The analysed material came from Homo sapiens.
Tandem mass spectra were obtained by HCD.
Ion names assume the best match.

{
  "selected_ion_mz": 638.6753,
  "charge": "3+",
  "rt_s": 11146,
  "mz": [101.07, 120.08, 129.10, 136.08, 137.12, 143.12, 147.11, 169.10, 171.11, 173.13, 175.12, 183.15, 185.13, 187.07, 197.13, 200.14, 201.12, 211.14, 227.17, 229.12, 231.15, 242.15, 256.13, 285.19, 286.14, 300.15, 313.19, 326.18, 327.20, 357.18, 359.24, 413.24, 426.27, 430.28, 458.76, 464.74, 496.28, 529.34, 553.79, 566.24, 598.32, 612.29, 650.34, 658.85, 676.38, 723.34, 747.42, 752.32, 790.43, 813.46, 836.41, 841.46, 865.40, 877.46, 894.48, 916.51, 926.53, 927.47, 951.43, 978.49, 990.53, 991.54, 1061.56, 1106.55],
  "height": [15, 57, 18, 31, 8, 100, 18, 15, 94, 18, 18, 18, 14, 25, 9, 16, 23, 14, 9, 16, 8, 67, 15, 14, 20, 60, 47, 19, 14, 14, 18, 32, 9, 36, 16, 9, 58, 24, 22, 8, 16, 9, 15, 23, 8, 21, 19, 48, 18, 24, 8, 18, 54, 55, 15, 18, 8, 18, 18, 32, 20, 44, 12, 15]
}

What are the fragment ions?
175.12 is y1 +R, 359.24 is y3 +AL, 430.28 is y4 +A, 529.34 is y5 +V, 676.38 is y6 +M(+15.99), 790.43 is y7 +N, 877.46 is y8 +S, 990.53 is y9 +L, 658.85 is y13++, 171.11 is b2 +AV, 242.15 is b3 +A, 313.19 is b4 +A, 426.27 is b5 +L, 598.32 is b7 +GD, 813.46 is y8-CH4SO, 650.34 is y13-NH3++, 143.12 is a2, 285.19 is a4, 256.13 is int PAS, 286.14 is int LGD, 357.18 is int ALGD

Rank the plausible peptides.
AVAALGDPASALSNM(+15.99)VAALR - firm, 99%